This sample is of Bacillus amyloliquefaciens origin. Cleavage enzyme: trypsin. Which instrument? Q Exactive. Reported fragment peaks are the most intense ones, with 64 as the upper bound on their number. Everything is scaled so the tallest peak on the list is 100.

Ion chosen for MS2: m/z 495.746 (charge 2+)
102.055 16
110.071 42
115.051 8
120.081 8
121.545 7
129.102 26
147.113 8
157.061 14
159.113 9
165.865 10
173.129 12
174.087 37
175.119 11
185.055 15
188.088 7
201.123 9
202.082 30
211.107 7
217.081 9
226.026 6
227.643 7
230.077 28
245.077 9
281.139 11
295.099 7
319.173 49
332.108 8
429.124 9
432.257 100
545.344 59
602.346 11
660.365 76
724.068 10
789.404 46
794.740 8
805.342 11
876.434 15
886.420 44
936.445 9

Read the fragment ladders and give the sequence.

For the precursor at m/z 495.746 in charge state 2+, the neutral mass is 989.477 Da.

y ions: C-terminus first, starting mass water plus a proton (19.018):
y1 175.119: +156.101 = R
y3 319.173: +144.054 = maybe G + S; order not shown
y4 432.257: +113.084 = L/I
y5 545.344: +113.087 = L/I
y6 660.365: +115.021 = D
y7 789.404: +129.039 = E
y8 876.434: +87.030 = S
Intact peptide (MH+) less the final y ion: 114.05 = N

Result: NSEDLL[gap 144.054]R, incomplete where a mass is shown. Mass does not tell L from I, so L stands for either.

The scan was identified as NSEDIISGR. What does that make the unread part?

144.054 = SG (calculated 144.053)
The whole peptide comes to 989.478 Da, against 989.477 measured.

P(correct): 0.99
Labelled peaks: [(432.26, "y4"), (660.37, "y6"), (545.34, "y5"), (319.17, "y3"), (789.40, "y7"), (174.09, "a2"), (202.08, "b2"), (102.06, "immonium E"), (876.43, "y8"), (185.06, "b2-NH3"), (173.13, "internal IS-CO"), (175.12, "y1"), (201.12, "internal IS"), (217.08, "internal SE"), (429.12, "b4-NH3"), (245.08, "internal ED"), (332.11, "internal SED")]